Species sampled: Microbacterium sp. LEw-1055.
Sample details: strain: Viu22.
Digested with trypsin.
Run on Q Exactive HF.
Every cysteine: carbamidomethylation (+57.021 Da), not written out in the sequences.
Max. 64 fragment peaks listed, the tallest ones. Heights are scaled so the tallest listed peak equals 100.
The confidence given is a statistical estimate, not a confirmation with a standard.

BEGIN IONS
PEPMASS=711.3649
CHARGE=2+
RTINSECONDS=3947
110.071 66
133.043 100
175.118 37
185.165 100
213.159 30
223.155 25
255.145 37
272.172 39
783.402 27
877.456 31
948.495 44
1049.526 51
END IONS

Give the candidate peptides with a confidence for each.
1. VLCTASFTNGVPR | 0.99

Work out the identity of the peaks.
imm(C(cam)) (133.043); y1 (175.118); a2 (185.165); b2 (213.159); y2-NH3 (255.145); y2 (272.172); y8 (877.456); y9 (948.495); y10 (1049.526)

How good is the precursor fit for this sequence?
The theoretical value, m/z 711.3639, yields a relative error of +1.4 ppm.

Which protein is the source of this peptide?
Ribonuclease PH (rph, A0A2T7WT66, Microbacterium testaceum), residues 38 to 50; number of other genes with the same peptide: 1.